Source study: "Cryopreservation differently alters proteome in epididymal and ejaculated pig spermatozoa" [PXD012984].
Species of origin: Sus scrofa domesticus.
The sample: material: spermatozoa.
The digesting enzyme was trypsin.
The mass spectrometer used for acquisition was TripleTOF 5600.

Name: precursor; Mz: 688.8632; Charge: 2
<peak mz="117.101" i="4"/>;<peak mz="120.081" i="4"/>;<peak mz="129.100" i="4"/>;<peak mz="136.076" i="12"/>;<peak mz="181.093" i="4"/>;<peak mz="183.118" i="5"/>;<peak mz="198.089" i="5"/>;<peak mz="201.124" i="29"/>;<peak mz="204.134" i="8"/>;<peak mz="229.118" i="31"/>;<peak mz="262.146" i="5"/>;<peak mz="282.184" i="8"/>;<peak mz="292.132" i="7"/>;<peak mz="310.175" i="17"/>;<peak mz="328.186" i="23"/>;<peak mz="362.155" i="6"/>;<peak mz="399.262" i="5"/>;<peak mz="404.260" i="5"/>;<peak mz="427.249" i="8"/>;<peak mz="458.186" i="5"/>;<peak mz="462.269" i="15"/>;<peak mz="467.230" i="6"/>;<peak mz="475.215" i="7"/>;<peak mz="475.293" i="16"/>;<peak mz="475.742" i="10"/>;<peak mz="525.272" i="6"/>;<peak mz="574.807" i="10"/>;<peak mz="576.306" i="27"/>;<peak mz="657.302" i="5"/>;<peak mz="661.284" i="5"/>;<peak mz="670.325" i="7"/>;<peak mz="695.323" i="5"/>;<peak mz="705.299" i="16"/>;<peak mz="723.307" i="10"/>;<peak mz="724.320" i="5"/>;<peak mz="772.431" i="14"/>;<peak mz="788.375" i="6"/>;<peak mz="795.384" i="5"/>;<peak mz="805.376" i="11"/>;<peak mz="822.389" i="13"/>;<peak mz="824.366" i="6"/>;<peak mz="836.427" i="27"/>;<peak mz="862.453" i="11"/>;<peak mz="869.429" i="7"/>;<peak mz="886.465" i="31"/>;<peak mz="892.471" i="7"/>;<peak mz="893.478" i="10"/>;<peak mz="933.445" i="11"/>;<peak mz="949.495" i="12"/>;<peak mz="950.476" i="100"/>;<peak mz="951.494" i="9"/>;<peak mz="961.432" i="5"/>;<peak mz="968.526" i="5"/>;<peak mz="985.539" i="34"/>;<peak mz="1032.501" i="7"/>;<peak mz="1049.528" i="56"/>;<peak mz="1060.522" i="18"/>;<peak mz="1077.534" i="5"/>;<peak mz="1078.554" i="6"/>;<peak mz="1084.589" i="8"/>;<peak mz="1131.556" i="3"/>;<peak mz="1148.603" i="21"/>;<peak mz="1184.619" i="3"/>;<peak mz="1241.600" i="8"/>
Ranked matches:
1) EVVVNM(+15.99)LNSLSR (prob. 0.99)
PTMs: oxidation on M6; Theoretical neutral mass: 1375.7130 Da; Precursor error: -0.8 ppm; Bond coverage: 6 of 11; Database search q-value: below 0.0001; Observed mass: 1375.712 Da; Order not shown by the fragments: E1-V2, M6-L7, S9-R12
Ions assigned:
m/z 462.269: y_4
m/z 576.306: y_5 +N
m/z 836.427: y_7 +M(+15.99)L
m/z 950.476: y_8 +N
m/z 475.742: y_8^2+
m/z 1049.528: y_9 +V
m/z 525.272: y_9^2+
m/z 1148.603: y_10 +V
m/z 574.807: y_10^2+
m/z 229.118: b_2 +EV
m/z 328.186: b_3 +V
m/z 427.249: b_4 +V
m/z 772.431: y_7-64
m/z 933.445: y_8-17
m/z 467.230: y_8-17^2+
m/z 985.539: y_9-64
m/z 1032.501: y_9-17
m/z 310.175: b_3-18
m/z 670.325: b_6-18
m/z 1184.619: b_11-18
m/z 201.124: a_2
m/z 399.262: a_4